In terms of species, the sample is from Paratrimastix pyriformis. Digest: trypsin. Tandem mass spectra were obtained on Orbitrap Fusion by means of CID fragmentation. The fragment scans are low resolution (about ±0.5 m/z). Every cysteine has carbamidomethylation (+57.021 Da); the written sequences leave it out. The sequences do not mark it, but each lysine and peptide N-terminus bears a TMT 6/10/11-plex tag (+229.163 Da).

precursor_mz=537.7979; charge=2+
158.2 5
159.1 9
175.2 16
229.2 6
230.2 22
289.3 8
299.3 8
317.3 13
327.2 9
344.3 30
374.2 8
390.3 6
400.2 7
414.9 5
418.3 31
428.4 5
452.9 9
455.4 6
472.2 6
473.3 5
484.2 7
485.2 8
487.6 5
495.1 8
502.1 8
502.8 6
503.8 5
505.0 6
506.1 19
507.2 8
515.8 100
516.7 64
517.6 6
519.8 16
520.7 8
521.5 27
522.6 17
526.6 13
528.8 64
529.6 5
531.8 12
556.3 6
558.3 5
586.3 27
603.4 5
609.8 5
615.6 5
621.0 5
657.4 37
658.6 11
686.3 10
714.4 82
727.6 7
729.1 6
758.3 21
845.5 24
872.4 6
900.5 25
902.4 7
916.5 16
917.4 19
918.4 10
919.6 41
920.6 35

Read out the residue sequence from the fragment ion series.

Neutral mass 1073.581 Da (precursor m/z 537.7979, 2+).

y ions: C-terminus first, starting mass water plus a proton (19.018):
y1 175.2: +156.2 = R
y 657.4: +482.2 = an open gap
y 758.3: +100.9 = T
Delta mass, final y ion to intact peptide (MH+): 316.3 = S with the terminal +229.16

b series, reading in from the N-terminus, initial value a proton (1.007):
b1 317.3: +316.3 = S with the terminal +229.16
b2 418.3: +101.0 = T
b4 586.3: +168.0 = a gap that may be A + P (this step gives no order)
b5 714.4: +128.1 = Q
b6 900.5: +186.1 = W
From: last b ion; to: whole peptide (MH+ - H2O); difference: 156.1 = R

Result: ST<168.0>QWR, incomplete where a mass is shown.

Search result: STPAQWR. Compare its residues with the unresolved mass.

Gap 168.0 -> PA (168.090)
The peptide's calculated mass is 1073.582 Da.

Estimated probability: 95%
Fragment ions: y1 (175.2); y5 (657.4); y6 (758.3); b1 (317.3); b2 (418.3); b4 (586.3); b5 (714.4); b6 (900.5); y3-NH3 (472.2); b2-H2O (400.2); a1 (289.3); a2 (390.3); a4 (558.3); precursor-H2O^2 (528.8); immonium W (159.1)